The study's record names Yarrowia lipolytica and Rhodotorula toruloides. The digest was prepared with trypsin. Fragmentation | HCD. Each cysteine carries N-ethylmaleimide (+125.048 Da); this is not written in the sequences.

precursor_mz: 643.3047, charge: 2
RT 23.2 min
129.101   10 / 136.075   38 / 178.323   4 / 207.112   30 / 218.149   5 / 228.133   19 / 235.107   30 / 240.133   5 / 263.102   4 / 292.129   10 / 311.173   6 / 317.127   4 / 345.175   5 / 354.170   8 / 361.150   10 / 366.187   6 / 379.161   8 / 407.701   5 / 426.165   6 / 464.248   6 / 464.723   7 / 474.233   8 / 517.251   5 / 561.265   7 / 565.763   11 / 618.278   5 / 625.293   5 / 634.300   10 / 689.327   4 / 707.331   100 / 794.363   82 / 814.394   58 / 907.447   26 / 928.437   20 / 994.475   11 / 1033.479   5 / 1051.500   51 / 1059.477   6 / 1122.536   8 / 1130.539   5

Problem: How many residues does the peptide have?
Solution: The peptide has 13 residues.

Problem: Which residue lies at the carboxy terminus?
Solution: R (arginine).

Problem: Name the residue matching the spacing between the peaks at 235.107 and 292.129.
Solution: With a residue mass of 57.021, glycine (G) matches the gap of 57.022.

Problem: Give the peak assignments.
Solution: 707.331 = y7+, 354.170 = y7++, 794.363 = y8+ +S, 907.447 = y9+ +L, 994.475 = y10+ +S, 1051.500 = y11+ +G, 1122.536 = y12+ +A, 235.107 = b2+ +YA, 292.129 = b3+ +G, 379.161 = b4+ +S, 689.327 = y7-H2O+, 517.251 = y11-H2O++, 361.150 = b4-H2O+, 474.233 = b5-H2O+, 561.265 = b6-H2O+, 207.112 = a2+, 634.300 = p-H2O++, 345.175 = GSLS internal, 136.075 = imm Y

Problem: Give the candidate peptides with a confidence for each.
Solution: YAGSLSPSSSSSR
How sure: confident

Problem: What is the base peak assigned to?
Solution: The signal at m/z 707.331 is annotated y7+: the last 7 residues (PSSSSSR), charge 1+.

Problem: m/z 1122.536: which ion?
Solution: What appears at m/z 1122.536 is y12+, namely the last 12 residues (AGSLSPSSSSSR), charge 1+.

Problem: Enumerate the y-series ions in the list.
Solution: y7, y8, y9, y10, y11 and y12.